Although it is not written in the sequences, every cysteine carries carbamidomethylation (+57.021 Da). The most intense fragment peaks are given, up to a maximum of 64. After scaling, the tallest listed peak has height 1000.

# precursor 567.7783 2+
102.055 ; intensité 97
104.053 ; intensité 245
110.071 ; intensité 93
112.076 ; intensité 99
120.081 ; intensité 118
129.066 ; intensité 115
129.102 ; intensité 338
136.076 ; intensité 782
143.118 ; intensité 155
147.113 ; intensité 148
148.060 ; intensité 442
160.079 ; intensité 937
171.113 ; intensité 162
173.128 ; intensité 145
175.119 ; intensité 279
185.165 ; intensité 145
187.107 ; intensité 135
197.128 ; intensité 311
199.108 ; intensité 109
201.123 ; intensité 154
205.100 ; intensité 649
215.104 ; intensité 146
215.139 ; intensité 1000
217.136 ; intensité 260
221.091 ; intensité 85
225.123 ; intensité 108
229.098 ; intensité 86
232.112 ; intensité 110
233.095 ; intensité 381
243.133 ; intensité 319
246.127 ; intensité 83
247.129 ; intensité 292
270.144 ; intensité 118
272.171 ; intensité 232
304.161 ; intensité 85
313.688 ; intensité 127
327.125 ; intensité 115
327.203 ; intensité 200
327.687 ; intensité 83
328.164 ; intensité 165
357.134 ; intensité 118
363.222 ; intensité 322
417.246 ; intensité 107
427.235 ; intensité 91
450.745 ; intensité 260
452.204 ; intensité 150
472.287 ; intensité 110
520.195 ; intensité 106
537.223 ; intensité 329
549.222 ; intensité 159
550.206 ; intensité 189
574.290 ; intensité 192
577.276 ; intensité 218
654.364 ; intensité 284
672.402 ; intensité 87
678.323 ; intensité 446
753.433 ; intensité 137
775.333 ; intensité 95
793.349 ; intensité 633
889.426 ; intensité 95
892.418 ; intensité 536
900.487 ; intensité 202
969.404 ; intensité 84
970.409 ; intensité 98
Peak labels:
- y1 +R, 175.119
- y2 +E, 304.161
- y3 +L, 417.246
- y4 +C, 577.276
- y5 +T, 678.323
- y6 +D, 793.349
- y7 +V, 892.418
- b2 +EI, 243.133
- y6-H2O, 775.333
- b2-H2O, 225.123
- a1, 102.055
- a2, 215.139
Top candidate: EIVDTCLER
Posterior probability: 99%
Other contenders: none in contention
Modifications: only the fixed ones | Formula: C46H79N13O18S | Theoretical neutral mass: 1133.5387 Da | Precursor mass error: +3.0 ppm | Taxon: Arabidopsis thaliana | Order taken from the database: E1-I2

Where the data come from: Species of origin: Arabidopsis thaliana. Sample conditions: material: anthers; time: flower stage 12-15; genotype: QQS overexpression (35S:QQS-GFP); extract: anti-GFP immunoprecipitation. Proteins were digested with trypsin. For these measurements the instrument was LTQ and fragmentation was done by HCD.